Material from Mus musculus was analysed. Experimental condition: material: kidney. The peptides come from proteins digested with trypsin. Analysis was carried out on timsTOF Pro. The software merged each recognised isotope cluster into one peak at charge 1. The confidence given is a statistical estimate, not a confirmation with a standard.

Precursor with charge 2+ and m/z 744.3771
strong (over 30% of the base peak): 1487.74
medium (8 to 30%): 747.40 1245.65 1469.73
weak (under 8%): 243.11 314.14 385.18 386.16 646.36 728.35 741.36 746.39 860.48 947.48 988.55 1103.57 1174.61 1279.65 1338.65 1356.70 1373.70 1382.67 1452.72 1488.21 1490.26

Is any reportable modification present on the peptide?
Yes (hydroxyisobutyrylation on K9).

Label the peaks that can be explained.
y_4 646.36, y_5 +T 747.40, y_6 +I 860.48, y_7 +Q 988.55, y_8 +D 1103.57, y_9 +A 1174.61, y_10 +A 1245.65, y_11 +Q 1373.70, b_2 +NQ 243.11, b_3 +A 314.14, b_4 +A 385.18, b_7 +DQI 741.36, y_11-NH3 1356.70, precursor 1487.74, internal QAAD 386.16

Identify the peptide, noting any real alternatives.
NQAADQITK(hib)LYH (high, 90%)

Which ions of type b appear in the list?
b2, b3, b4 and b7.

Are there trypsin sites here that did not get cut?
No missed sites.

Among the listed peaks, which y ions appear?
y4, y5, y6, y7, y8, y9, y10 and y11.

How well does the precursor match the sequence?
The calculated value is m/z 744.3781, and the resulting error is -1.3 ppm.